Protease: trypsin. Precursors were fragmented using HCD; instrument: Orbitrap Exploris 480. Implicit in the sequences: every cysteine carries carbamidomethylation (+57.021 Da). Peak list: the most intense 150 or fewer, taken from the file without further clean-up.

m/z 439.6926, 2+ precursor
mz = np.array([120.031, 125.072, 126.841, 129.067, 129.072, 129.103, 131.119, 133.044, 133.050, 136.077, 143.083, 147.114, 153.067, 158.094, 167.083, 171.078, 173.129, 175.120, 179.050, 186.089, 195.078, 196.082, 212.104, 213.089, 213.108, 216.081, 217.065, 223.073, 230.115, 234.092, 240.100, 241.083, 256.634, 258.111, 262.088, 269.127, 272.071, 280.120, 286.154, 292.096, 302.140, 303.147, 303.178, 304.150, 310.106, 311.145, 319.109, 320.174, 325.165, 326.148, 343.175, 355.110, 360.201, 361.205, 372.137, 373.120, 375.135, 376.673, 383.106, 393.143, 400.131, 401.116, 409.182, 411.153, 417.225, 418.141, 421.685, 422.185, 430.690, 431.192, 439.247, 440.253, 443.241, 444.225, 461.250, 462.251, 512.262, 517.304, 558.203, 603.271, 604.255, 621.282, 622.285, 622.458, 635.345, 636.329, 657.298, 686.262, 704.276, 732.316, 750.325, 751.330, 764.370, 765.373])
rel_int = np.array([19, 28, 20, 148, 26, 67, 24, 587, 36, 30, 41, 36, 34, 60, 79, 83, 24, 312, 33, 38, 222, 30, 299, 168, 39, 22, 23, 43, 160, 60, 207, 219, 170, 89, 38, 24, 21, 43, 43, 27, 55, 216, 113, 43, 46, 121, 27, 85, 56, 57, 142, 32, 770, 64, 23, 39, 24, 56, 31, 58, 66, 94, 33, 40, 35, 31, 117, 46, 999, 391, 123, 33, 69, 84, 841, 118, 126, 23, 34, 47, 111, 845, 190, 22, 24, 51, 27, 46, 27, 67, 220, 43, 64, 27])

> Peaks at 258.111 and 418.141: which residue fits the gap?
A residue mass of 160.031, that of cysteine (C) with carbamidomethylation, matches the observed gap of 160.030.

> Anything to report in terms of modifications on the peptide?
No reportable modification.

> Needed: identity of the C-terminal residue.
Arginine (R).

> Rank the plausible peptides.
QECTGQR, 99%

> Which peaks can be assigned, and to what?
175.120: y1 | 303.178: y2 | 360.201: y3 | 461.250: y4 | 621.282: y5 | 311.145: y5^2+ | 750.325: y6 | 258.111: b2 | 418.141: b3 | 704.276: b6 | 158.094: y1-17 | 286.154: y2-17 | 343.175: y3-17 | 443.241: y4-18 | 444.225: y4-17 | 603.271: y5-18 | 604.255: y5-17 | 302.140: y5-18^2+ | 732.316: y6-18 | 240.100: b2-18 | 241.083: b2-17 | 400.131: b3-18 | 401.116: b3-17 | 558.203: b5-18 | 686.262: b6-18 | 230.115: a2 | 430.690: precursor-18^2+ | 186.089: int. GQ | 234.092: int. CT-28 | 262.088: int. CT | 319.109: int. CTG | 133.044: imm(C(cam)) | 361.205: y3 iso1 | 431.192: precursor-18^2+ iso1 | 462.251: y4 iso1 | 622.285: y5 iso1 | 751.330: y6 iso1